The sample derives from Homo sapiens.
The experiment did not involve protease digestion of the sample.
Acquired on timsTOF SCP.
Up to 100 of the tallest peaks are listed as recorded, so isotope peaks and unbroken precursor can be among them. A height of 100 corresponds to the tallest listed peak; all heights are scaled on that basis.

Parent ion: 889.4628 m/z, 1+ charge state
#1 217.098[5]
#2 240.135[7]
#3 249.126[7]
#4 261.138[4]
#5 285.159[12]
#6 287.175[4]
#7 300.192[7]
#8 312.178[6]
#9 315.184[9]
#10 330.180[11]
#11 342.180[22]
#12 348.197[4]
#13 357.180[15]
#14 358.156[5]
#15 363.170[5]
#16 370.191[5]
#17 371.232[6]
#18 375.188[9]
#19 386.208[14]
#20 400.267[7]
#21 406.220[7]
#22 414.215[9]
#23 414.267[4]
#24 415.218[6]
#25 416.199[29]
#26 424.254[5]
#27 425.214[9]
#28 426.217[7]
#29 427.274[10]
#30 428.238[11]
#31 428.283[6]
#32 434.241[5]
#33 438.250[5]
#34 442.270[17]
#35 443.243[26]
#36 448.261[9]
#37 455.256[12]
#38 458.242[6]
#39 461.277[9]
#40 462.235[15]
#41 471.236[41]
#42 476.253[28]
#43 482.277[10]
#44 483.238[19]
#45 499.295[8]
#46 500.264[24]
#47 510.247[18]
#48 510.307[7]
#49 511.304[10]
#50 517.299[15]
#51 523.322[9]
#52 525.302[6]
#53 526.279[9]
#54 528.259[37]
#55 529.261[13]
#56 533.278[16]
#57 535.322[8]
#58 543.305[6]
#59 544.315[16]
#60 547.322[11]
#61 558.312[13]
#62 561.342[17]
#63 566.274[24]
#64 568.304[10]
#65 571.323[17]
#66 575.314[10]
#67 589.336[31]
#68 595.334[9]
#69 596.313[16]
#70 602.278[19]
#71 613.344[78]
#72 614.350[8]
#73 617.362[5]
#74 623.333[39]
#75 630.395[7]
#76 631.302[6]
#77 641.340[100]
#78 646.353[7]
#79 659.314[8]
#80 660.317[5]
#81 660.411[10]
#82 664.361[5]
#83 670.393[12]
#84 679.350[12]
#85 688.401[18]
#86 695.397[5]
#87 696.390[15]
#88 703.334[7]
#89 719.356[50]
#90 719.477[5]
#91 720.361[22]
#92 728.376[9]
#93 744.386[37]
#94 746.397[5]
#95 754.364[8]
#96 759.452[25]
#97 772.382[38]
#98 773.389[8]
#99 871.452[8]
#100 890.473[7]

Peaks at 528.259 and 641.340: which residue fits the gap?
Spacing 113.081 -> leucine or isoleucine (L/I), residue mass 113.084.

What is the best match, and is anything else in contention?
GLWGGGLMV
How sure: 0.99

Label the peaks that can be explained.
249.126 is y_2 | 476.253 is y_5 | 533.278 is y_6 | 719.356 is y_7 | 414.215 is b_4 | 471.236 is b_5 | 528.259 is b_6 | 641.340 is b_7 | 772.382 is b_8 | 510.247 is b_6-H2O | 623.333 is b_7-H2O | 754.364 is b_8-H2O | 443.243 is a_5 | 500.264 is a_6 | 613.344 is a_7 | 744.386 is a_8 | 871.452 is prec-H2O | 285.159 is internal GGGL | 358.156 is internal WGGG | 529.261 is b_6 isotope | 614.350 is a_7 isotope | 720.361 is y_7 isotope | 773.389 is b_8 isotope

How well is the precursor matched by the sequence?
Theory gives m/z 889.4600; the error is then +3.1 ppm.

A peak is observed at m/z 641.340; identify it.
Peak at m/z 641.340, assigned b_7: the first 7 residues (GLWGGGL), charge 1+.